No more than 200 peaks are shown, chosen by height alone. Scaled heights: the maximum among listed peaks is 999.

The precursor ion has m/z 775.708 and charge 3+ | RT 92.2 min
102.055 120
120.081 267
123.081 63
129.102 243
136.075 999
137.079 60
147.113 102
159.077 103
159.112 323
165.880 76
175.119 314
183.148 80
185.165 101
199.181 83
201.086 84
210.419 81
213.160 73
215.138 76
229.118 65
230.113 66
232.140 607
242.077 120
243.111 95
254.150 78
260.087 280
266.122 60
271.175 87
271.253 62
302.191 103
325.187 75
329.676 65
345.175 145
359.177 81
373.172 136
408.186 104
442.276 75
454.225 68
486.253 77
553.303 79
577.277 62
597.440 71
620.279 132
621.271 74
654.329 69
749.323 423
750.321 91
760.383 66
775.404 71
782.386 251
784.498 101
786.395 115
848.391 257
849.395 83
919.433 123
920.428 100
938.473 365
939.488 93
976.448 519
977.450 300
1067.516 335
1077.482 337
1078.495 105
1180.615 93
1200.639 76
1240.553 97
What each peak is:
102.055 imm E
136.075 imm Y
137.079 imm Y 13C
159.077 int(TG)
175.119 y1
201.086 int(AE)
215.138 int(LT)
229.118 int(VE)
230.113 int(TGA)
232.140 y2
454.225 b5-17
553.303 b6-17
620.279 y5
749.323 y6
750.321 y6 13C
786.395 b8
848.391 y7
849.395 y7 13C
919.433 y8
920.428 y8 13C
976.448 y9
977.450 y9 13C
1077.482 y10
1240.553 y11
Assignment: QAGLTVTDVAEYTGAVEC[Carbamidomethyl]LDGR
Confidence in the match: 0.90
Formula: C97H157N27O37S
Theoretical neutral mass: 2324.0954 Da
Explained intensity: 51%
Observed mass: 2324.102 Da

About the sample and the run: Sample organism: Phaeodactylum tricornutum. Conditions of this sample: strain: Pt1 CCMP2561; material: cells; time: 7 days. The digestion used trypsin. Tandem mass spectra were obtained on Q Exactive HF by means of HCD fragmentation.